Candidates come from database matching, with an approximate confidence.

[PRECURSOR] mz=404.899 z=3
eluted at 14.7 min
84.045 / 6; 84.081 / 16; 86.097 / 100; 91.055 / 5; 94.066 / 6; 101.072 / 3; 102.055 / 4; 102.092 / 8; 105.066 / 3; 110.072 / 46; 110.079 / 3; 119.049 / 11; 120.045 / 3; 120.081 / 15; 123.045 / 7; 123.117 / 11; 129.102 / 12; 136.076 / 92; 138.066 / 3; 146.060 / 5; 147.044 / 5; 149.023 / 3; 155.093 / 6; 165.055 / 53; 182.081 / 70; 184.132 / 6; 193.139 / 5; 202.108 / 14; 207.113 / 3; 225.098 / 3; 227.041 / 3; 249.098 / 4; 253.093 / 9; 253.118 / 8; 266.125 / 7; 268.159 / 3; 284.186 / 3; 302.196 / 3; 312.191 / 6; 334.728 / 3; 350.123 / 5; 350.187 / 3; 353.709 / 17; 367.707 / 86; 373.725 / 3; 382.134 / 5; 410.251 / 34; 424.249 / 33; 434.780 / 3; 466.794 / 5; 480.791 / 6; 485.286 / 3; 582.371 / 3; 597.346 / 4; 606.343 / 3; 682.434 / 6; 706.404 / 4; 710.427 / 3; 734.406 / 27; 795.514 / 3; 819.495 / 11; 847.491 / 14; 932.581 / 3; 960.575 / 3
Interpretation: HQLRAQILAY
Certainty: 0.99
Competing matches: nothing close
Intensity explained: 61%; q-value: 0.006; From protein: SWI/SNF-related matrix-associated actin-dependent regulator of chromatin subfamily A member 2 (SMARCA2, P51531); Position in protein: 180-189; Species: Homo sapiens
Explained peaks:
y1+: 182.081
y2+: 253.118
b2+: 266.125
b4++: 268.159
b5+: 606.343
b6+: 734.406
b6++: 367.707
b7+: 847.491
b7++: 424.249
b8+: 960.575
b8++: 480.791
b2-NH3+: 249.098
a7+: 819.495
a8+: 932.581
Q-NH3 immonium: 84.045
L/I immonium: 86.097
Q immonium: 101.072
H immonium: 110.072
Y immonium: 136.076

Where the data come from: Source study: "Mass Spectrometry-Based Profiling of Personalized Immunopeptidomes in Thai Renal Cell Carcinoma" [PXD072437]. Organism: Homo sapiens. Experimental condition: material: kidney tumour tissue; clinical group: renal cell carcinoma; extract: HLA class I immunopeptides (W6/32 immunoprecipitation); fraction: 3. The peptides went into the measurement without being digested by a protease. Instrument = Q Exactive HF.